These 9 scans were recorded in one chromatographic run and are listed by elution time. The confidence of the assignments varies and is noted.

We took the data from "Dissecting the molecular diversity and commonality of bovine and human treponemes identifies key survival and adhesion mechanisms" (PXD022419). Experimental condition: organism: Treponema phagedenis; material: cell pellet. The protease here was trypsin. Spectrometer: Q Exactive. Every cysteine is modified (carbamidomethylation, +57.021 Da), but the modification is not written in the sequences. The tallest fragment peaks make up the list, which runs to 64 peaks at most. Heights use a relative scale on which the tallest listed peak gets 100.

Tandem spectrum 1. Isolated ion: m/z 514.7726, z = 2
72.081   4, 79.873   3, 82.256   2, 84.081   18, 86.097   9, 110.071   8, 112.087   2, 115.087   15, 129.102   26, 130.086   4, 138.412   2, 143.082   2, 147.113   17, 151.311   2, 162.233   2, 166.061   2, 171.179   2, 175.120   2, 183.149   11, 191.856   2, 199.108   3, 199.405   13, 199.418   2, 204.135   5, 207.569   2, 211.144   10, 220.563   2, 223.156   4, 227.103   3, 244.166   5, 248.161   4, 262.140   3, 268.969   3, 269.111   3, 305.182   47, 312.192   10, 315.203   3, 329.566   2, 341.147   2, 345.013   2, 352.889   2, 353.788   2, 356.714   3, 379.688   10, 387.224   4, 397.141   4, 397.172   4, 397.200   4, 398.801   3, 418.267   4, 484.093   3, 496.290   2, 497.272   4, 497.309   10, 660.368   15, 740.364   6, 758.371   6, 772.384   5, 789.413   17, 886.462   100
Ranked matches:
1. AAPEIREDK (confidence 0.85)
Protein match: Flagellar biosynthesis anti-sigma factor FlgM (FUT82_01115, A0A0B7GVV8)
Assignments: 147.113 y1, 262.140 y2, 660.368 y5, 789.413 y6, 886.462 y7, 143.082 b2, 129.102 y1-H2O, 130.086 y1-NH3, 772.384 y6-NH3, 115.087 a2, 496.290 internal-PEIR, 84.081 imm. K-NH3, 86.097 imm. L/I, 112.087 imm. R-NH3

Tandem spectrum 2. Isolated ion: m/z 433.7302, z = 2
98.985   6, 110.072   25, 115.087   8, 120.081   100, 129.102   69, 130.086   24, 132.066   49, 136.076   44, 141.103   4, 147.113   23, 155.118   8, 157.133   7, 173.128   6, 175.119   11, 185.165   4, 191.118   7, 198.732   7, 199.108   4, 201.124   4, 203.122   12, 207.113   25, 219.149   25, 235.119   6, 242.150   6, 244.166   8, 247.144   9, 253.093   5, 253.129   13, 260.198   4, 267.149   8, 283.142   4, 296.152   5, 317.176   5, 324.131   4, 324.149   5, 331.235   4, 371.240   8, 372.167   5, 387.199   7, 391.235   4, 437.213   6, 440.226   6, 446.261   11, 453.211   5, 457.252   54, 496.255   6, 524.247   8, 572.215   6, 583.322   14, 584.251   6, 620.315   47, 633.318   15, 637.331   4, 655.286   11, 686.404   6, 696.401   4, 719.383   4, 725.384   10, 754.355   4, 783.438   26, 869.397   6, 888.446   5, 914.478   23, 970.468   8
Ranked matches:
1. FVYPGQR (confidence 0.60)
Assignments: 175.119 y1, 457.252 y4, 620.315 y5, 719.383 y6, 247.144 b2, 440.226 y4-NH3, 219.149 a2, 283.142 internal-PGQ, 120.081 imm. F, 136.076 imm. Y

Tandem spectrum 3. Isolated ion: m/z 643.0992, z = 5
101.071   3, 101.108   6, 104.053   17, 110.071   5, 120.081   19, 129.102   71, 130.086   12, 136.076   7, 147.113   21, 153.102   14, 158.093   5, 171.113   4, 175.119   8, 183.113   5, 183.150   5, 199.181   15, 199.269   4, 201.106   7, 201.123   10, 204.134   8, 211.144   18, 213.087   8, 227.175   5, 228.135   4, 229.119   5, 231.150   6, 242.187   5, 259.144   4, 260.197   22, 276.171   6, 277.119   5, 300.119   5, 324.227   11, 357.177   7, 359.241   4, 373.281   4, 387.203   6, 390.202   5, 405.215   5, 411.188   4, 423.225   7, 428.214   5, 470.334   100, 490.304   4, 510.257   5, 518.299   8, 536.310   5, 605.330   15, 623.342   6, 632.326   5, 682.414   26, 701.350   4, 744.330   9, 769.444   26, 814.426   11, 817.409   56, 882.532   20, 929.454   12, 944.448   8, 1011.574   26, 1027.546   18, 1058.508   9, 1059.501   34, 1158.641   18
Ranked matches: none found
Part of the spectrum fits: KFELSPDPLLK (2+, m/z 643.87): 147.113 y1, 260.197 y2, 276.171 b2, 373.281 y3, 405.215 b3, 470.334 y4, 518.299 b4, 605.330 b5, 682.414 y6, 769.444 y7, 817.409 b7, 882.532 y8, 1011.574 y9, 1027.546 b9, 1158.641 y10

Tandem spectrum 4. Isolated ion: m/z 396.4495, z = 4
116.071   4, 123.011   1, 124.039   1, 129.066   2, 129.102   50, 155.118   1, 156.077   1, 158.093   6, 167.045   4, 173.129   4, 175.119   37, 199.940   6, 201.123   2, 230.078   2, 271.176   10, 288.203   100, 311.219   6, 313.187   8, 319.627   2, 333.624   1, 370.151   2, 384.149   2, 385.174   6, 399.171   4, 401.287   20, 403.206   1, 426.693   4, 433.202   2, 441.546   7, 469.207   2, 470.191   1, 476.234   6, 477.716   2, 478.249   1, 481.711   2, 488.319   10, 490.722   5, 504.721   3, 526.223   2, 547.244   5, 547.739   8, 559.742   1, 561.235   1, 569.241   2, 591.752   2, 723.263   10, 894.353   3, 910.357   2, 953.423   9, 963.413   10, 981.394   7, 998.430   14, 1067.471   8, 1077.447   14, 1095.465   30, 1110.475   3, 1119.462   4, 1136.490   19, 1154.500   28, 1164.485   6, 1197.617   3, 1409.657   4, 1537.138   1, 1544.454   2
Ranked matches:
1. LEECYERAMLIR (confidence 0.70)
Assignments: 175.119 y1, 288.203 y2, 401.287 y3, 591.752 b9++, 158.093 y1-NH3, 271.176 y2-NH3, 1164.485 b9-H2O

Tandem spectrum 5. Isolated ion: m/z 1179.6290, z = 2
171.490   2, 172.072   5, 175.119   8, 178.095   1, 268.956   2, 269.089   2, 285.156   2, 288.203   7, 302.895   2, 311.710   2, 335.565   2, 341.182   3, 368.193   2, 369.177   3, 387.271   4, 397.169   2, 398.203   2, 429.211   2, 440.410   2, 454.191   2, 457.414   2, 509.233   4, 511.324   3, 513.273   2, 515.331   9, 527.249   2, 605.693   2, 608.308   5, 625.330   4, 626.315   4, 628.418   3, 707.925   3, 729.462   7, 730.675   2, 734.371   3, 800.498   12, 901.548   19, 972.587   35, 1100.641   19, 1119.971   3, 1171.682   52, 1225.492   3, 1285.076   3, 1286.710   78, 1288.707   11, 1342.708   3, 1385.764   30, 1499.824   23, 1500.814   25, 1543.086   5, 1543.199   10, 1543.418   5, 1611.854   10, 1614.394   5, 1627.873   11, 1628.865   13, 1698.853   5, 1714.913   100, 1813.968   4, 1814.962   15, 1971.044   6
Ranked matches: not identified
Part of the spectrum fits: GNLTGTVSQNVDAQATATLQVLR (2+, m/z 1179.13): 172.072 b2, 175.119 y1, 285.156 b3, 288.203 y2, 387.271 y3, 515.331 y4, 628.418 y5, 729.462 y6, 800.498 y7, 901.548 y8, 972.587 y9, 1100.641 y10, 1171.682 y11, 1286.710 y12, 1499.824 y14, 1627.873 y15, 1714.913 y16, 1813.968 y17

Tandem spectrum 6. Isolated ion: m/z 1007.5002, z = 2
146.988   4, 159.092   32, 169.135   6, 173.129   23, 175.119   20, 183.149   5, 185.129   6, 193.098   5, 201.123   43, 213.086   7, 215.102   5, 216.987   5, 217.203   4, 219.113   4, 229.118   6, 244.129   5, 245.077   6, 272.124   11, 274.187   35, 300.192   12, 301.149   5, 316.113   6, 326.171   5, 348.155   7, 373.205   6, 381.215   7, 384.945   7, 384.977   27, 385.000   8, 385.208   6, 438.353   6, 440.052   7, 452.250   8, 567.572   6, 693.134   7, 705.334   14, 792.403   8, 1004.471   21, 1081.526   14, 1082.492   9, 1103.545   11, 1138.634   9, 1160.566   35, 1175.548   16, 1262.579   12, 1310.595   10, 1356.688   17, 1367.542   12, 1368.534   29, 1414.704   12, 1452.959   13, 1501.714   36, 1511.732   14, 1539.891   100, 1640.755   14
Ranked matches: no peptide assigned

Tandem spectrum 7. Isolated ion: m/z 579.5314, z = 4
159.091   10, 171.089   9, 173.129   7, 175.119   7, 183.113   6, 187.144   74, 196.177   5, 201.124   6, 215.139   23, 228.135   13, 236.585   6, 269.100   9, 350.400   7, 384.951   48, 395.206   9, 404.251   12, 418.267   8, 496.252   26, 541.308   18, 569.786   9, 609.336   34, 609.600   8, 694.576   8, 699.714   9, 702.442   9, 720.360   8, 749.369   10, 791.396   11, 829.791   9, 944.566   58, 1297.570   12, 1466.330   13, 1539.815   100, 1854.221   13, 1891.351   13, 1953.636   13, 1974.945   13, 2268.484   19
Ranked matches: no confident match

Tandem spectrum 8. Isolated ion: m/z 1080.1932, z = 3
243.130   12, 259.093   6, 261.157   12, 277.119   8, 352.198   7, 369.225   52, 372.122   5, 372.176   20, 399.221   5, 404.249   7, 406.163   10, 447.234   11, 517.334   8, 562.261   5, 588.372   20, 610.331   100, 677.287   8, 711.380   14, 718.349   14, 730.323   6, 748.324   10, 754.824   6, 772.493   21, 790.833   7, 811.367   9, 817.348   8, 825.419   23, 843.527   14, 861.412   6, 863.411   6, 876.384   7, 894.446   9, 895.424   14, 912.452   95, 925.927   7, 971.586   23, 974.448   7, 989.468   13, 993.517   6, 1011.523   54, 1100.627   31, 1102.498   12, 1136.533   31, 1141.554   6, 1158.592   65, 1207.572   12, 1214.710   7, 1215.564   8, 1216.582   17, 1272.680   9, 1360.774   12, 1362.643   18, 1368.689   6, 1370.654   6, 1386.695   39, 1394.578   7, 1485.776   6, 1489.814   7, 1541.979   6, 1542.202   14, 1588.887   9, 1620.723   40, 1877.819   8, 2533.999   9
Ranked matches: no reliable match
Part of the spectrum fits: VGLESEDKDELFEEMVDLFVSNTPGSPPR (3+, m/z 1079.52): 369.225 y3, 399.221 b4, 610.331 y6, 711.380 y7, 730.323 b7, 825.419 y8, 912.452 y9, 1011.523 y10, 1158.592 y11, 1362.643 b12, 1386.695 y13, 1485.776 y14, 1620.723 b14

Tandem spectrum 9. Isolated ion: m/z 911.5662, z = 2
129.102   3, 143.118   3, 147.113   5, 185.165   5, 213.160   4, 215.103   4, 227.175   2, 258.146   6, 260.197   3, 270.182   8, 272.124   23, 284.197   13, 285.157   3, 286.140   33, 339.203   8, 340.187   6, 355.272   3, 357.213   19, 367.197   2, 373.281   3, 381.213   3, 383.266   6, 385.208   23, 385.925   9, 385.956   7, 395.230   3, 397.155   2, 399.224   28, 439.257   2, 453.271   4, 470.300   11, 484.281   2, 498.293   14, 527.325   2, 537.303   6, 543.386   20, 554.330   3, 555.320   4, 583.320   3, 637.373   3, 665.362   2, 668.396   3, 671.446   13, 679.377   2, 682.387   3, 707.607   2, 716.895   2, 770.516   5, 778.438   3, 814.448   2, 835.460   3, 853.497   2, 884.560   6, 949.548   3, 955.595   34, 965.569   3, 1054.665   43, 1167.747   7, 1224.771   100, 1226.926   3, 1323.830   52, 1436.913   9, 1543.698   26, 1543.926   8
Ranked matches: not identified
Part of the spectrum fits: VDGLLVGIVANVQGLLLK (2+, m/z 911.07): 147.113 y1, 215.103 b2, 260.197 y2, 272.124 b3, 373.281 y3, 385.208 b4, 498.293 b5, 543.386 y5, 671.446 y6, 770.516 y7, 884.560 y8, 955.595 y9, 1054.665 y10, 1167.747 y11, 1224.771 y12, 1323.830 y13, 1436.913 y14